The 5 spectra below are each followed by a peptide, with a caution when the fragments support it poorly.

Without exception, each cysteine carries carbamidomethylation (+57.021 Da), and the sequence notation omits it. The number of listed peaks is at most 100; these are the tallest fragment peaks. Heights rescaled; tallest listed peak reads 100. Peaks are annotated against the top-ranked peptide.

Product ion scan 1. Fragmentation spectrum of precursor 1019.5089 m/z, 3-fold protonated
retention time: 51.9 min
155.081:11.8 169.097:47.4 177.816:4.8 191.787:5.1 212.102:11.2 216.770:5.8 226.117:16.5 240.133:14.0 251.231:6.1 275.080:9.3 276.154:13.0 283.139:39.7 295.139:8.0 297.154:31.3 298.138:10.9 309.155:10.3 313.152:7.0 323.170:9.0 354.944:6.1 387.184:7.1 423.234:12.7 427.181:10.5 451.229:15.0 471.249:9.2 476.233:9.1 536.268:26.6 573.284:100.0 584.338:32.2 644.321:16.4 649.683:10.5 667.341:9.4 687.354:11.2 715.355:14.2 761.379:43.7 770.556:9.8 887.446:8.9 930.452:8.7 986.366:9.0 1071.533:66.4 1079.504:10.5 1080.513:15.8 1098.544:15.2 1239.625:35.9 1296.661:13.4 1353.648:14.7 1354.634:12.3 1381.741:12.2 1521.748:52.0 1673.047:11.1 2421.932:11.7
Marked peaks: 276.154 is y2, 476.233 is y4, 573.284 is y5, 644.321 is y6, 715.355 is y7, 887.446 is y9, 1071.533 is y11, 536.268 is y11²⁺, 1239.625 is y13, 1353.648 is y15, 1521.748 is y17, 761.379 is y17²⁺, 687.354 is b6, 387.184 is y3-H2O, 1080.513 is b12-NH3, 155.081 is int GP, 169.097 is int PA, 212.102 is int GGP, 226.117 is int GPA, 240.133 is int APA, 275.080 is int CN, 283.139 is int AGGP, 297.154 is int PAAG, 298.138 is int PAE, 323.170 is int GPAP, 427.181 is int PAEE, 451.229 is int PAGGPA
Match: SLICNVGAGGPAPAAGAAPAGGPAPSTAAAPAEEK
Match probability: 0.90
From protein: Large ribosomal subunit protein P1 (RPLP1, P05386) | Location: 58-92 | Taxon: Homo sapiens | Measured neutral mass: 3055.505 Da | Residues whose order the peaks leave open: S1-V6, G7-A18, P19-A20, P23-A24, P25-S26, T27-A28, A32-E33, E34-K35

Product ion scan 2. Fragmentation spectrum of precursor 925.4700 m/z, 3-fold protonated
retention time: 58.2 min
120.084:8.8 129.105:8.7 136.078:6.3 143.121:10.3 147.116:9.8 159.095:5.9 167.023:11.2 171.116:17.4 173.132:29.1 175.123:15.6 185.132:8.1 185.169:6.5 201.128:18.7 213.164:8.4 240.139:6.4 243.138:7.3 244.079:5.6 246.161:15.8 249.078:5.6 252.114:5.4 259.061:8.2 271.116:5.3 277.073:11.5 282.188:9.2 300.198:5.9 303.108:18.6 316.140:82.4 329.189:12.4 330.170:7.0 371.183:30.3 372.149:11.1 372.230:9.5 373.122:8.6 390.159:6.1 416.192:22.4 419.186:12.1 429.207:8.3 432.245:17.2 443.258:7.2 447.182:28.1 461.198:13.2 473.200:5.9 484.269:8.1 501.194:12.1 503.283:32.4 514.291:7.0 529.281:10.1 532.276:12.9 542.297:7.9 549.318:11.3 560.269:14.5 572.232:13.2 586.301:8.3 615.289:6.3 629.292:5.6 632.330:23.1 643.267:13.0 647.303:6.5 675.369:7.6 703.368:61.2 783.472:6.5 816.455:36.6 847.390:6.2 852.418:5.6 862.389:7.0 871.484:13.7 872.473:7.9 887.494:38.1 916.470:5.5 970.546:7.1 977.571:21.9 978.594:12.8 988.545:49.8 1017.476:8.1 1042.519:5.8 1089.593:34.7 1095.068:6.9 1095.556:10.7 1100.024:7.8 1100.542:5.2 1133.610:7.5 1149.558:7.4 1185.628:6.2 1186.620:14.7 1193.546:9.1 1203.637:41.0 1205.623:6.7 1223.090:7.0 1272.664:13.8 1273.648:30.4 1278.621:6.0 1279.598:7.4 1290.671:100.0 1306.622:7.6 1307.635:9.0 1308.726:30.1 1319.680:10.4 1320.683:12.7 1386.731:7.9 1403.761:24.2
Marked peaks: 615.289 is y5-NH3
Match: [Acetyl]-GDLAKVQRAVCMLSNTTAIAEAWAR
Match probability: 0.60
Measured neutral mass: 2773.388 Da

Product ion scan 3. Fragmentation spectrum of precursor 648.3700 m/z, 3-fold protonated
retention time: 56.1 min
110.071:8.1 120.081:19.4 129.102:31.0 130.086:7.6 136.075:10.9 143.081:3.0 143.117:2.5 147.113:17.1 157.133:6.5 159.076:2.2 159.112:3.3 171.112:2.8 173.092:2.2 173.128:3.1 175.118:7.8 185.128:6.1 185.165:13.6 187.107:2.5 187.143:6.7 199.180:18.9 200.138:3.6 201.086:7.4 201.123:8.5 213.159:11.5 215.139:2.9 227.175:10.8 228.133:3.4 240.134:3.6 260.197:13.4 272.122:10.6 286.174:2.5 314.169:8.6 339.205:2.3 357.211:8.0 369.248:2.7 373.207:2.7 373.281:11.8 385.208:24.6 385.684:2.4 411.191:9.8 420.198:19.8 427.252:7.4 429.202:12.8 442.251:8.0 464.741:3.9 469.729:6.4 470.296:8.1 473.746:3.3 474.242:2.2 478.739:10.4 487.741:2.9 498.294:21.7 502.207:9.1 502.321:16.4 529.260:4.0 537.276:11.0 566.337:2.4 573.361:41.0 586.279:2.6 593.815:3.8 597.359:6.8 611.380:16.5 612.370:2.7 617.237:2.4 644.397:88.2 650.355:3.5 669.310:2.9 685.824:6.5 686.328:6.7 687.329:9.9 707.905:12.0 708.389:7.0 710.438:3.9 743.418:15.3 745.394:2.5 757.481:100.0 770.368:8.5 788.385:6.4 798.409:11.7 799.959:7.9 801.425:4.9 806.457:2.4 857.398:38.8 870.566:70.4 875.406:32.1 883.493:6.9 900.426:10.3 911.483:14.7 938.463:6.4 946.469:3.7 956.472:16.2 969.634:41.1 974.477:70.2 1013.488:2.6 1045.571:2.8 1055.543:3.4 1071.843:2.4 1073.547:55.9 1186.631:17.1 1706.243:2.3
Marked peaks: 147.113 is y1, 260.197 is y2, 373.281 is y3, 187.143 is y3²⁺, 502.321 is y4, 573.361 is y5, 644.397 is y6, 757.481 is y7, 870.566 is y8, 969.634 is y9, 357.211 is b3, 529.260 is b5, 586.279 is b6, 687.329 is b7, 788.385 is b8, 875.406 is b9, 974.477 is b10, 487.741 is b10²⁺, 1073.547 is b11, 537.276 is b11²⁺, 1186.631 is b12, 593.815 is b12²⁺, 650.355 is b13²⁺, 129.102 is y1-H2O, 130.086 is y1-NH3, 240.134 is b2-H2O, 339.205 is b3-H2O, 770.368 is b8-H2O, 385.684 is b8-H2O²⁺, 857.398 is b9-H2O, 429.202 is b9-H2O²⁺, 956.472 is b10-H2O, 478.739 is b10-H2O²⁺, 1055.543 is b11-H2O, 143.081 is int AA, 157.133 is int IA-CO, 159.076 is int GT, 159.112 is int SV-CO, 173.092 is int AE-CO, 185.128 is int IA, 185.165 is int VI-CO, 187.107 is int SV, 199.180 is int II-CO, 201.086 is int AE, 213.159 is int VI, 227.175 is int II, 272.122 is int VGD, 286.174 is int SVV, 314.169 is int AEL, 369.248 is int IIAA, 385.208 is int IAAE, 427.252 is int AELL
Match: KEVGDGTTSVVIIAAELLK
Match probability: 0.90
From protein: T-complex protein 1 subunit alpha (TCP1, P17987) | Location: 84-102 | Taxon: Homo sapiens | Measured neutral mass: 1942.088 Da | Residues whose order the peaks leave open: K1-V3, G4-D5

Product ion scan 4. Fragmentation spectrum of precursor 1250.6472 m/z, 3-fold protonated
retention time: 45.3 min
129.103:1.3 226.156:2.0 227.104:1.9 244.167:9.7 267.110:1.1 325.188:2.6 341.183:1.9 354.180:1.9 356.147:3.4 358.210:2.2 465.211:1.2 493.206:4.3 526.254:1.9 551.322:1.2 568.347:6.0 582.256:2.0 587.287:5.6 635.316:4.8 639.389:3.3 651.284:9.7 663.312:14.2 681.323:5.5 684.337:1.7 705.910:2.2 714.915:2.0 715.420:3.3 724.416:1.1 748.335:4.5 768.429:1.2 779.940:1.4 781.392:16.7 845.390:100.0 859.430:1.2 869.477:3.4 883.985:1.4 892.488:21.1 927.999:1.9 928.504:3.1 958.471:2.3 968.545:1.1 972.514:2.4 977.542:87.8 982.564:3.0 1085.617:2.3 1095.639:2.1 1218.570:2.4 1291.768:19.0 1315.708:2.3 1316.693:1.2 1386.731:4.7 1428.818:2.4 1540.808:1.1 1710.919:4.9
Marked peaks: 244.167 is y2, 358.210 is y3, 568.347 is y5, 639.389 is y6, 768.429 is y7, 869.477 is y8, 982.564 is y9, 1095.639 is y10, 1291.768 is y12, 1428.818 is y13, 714.915 is y13²⁺, 892.488 is y16²⁺, 927.999 is y17²⁺, 977.542 is y18²⁺, 129.103 is y1-H2O, 226.156 is y2-H2O, 341.183 is y3-NH3, 551.322 is y5-NH3, 705.910 is y13-H2O²⁺, 968.545 is y18-H2O²⁺, 227.104 is int PE, 267.110 is int EH, 325.188 is int PLN, 356.147 is int PEE, 493.206 is int PEEH, 715.420 is y13²⁺ 13C, 928.504 is y17²⁺ 13C
Match: [Acetyl]-EKIWHHTFYNELRVAPEEHPVLLTEAPLNPK
Match probability: 0.90
Measured neutral mass: 3748.920 Da | Residues whose order the peaks leave open: E1-R13, P16-E18, P20-V21, P27-L28, P30-K31

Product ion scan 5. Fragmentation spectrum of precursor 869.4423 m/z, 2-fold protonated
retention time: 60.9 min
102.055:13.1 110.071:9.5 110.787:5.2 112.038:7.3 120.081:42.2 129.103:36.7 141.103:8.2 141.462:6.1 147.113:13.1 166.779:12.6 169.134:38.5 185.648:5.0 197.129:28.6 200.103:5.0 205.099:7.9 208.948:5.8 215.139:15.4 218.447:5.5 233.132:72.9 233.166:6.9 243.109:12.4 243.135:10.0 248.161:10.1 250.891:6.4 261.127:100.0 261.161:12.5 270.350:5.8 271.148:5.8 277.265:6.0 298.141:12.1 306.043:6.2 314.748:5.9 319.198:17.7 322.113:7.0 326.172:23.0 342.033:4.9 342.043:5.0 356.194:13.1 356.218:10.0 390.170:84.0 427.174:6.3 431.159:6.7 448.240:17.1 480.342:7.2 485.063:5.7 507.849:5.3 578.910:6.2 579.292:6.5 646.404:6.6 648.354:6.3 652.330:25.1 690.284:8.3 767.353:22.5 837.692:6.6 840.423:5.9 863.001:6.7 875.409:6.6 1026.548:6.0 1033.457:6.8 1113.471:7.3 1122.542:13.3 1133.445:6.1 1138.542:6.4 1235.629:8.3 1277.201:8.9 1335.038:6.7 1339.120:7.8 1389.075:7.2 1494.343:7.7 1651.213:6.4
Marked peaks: 147.113 is y1, 248.161 is y2, 319.198 is y3, 448.240 is y4, 652.330 is y6, 767.353 is y7, 1122.542 is y10, 1235.629 is y11, 261.127 is b2, 390.170 is b3, 129.103 is y1-H2O, 197.129 is b2-CH4SO, 326.172 is b3-CH4SO, 840.423 is b7-H2O, 233.132 is a2, 205.099 is int GF, 215.139 is int LE-CO, 243.109 is int NQ, 243.135 is int LE, 356.194 is int LNQ, 356.218 is int LEL, 102.055 is Imm-E, 120.081 is Imm-F
Match: M[Oxidation]LELLNQLDGFEATK
Match probability: 0.99
From protein: 26S proteasome regulatory subunit 8 (PSMC5, P62195) | Location: 273-287 | Taxon: Homo sapiens | Measured neutral mass: 1736.870 Da | Residues whose order the peaks leave open: M1-L2, N6-L8, G10-F11

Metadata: Species: Homo sapiens. How were the ions fragmented? By HCD.